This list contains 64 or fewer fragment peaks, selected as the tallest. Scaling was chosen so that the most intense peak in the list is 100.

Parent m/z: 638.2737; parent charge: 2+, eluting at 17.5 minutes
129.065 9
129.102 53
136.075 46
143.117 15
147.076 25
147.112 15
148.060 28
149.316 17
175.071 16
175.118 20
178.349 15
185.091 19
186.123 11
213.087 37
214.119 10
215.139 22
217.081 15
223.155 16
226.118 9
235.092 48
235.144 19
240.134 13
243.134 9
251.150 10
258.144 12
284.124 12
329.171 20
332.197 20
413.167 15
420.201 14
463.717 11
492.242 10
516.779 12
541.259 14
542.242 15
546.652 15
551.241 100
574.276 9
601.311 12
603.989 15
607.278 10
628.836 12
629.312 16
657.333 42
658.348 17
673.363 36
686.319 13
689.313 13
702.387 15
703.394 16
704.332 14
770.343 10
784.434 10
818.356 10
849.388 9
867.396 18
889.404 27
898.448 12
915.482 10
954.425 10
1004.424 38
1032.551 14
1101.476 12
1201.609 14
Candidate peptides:
* SSPDAEKYYSE [99%]
Chemical formula: C55H78N12O23; Error: +2.0 ppm; Matched intensity: 37%; Backbone bonds with an ion: 7 of 10; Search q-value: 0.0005; Precursor neutral mass: 1274.533 Da; Termini: one end was not made by the enzyme; Order not fixed by the main ion series: K7-Y9
Identified fragments: 136.08 = Imm-Y | 147.08 = a2 | 148.06 = y1 | 175.07 = b2 | 217.08 = y2-H2O | 235.09 = y2 | 284.12 = internal PDA | 413.17 = internal PDAE | 492.24 = internal AEKY | 541.26 = internal PDAEK | 542.24 = y9-H2O++ | 551.24 = y9++ | 689.31 = y5 | 818.36 = y6 | 889.40 = y7 | 1004.42 = y8 | 1101.48 = y9

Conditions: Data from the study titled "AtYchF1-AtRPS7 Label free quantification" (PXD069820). Biological source: Arabidopsis thaliana. Experimental condition: material: whole seedlings; time: 11 days old. Digestion enzyme: trypsin. These are HCD spectra acquired on Orbitrap Fusion Lumos.